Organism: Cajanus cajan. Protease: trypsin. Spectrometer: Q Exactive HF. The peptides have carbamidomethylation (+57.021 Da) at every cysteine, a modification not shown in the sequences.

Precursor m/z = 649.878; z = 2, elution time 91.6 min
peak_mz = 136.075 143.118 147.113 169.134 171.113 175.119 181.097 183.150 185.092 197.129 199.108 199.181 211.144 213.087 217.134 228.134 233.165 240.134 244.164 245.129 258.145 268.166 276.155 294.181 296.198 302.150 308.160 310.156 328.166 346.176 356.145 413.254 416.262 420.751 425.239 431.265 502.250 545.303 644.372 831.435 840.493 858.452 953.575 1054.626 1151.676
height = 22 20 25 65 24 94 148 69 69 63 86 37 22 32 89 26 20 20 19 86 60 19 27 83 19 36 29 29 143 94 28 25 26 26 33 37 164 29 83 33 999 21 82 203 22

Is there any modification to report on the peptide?
No, none to report.

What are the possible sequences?
FPTLPVVELQR
Match probability: 99%

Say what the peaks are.
840.493 -> y7 | 1054.626 -> y9 | 181.097 -> internal-PT-H2O | 328.166 -> b3-H2O | 175.119 -> y1 | 346.176 -> b3 | 217.134 -> a2 | 245.129 -> b2 | 199.108 -> internal-PT | 644.372 -> y5 | 953.575 -> y8 | 183.150 -> internal-LP-CO | 169.134 -> internal-PV-CO | 197.129 -> internal-PV | 425.239 -> internal-PVVE | 545.303 -> y4 | 416.262 -> y3 | 420.751 -> y7^2+ | 171.113 -> internal-PT-CO | 1151.676 -> y10 | 211.144 -> internal-LP | 296.198 -> internal-PVV

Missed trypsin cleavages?
No, none.

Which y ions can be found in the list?
y1, y3, y4, y5, y7, y8, y9 and y10.